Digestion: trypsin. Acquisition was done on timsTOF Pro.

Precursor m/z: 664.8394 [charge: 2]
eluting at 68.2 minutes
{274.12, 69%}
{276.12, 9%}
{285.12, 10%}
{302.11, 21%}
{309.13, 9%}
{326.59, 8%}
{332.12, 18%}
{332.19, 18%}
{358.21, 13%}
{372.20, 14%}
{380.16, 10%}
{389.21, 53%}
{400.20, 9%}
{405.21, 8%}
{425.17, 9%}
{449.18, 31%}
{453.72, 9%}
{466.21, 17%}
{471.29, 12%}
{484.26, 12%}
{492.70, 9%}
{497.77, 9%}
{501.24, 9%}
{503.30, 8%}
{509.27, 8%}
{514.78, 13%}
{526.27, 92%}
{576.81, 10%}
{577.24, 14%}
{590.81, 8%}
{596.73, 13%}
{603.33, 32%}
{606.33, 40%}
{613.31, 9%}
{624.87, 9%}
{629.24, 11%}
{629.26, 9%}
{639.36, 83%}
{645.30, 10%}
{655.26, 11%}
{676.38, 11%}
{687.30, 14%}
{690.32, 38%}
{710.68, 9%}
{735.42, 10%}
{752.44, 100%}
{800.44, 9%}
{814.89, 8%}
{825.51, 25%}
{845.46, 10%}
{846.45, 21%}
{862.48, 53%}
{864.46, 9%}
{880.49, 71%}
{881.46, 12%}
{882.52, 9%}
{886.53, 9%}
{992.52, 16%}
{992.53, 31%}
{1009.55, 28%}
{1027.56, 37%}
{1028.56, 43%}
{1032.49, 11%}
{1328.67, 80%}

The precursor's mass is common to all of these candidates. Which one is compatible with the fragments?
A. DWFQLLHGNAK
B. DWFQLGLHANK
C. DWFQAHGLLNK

A, that is, DWFQLLHGNAK. In terms of matched b and y ions, the counts are 11 for A, 9 for B and 6 for C.

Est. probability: 0.99
Fragment assignments: y7 = 752.44; y5 = 526.27; y6 = 639.36; precursor = 1328.67; y8 = 880.49; a2 = 274.12; y4 = 389.21; y9 iso1 = 1028.56; b5 = 690.32; y9 = 1027.56; b3 = 449.18; b2 = 302.11; y3 = 332.19; b4 = 577.24; int. HGNA = 380.16; y7-NH3 = 735.42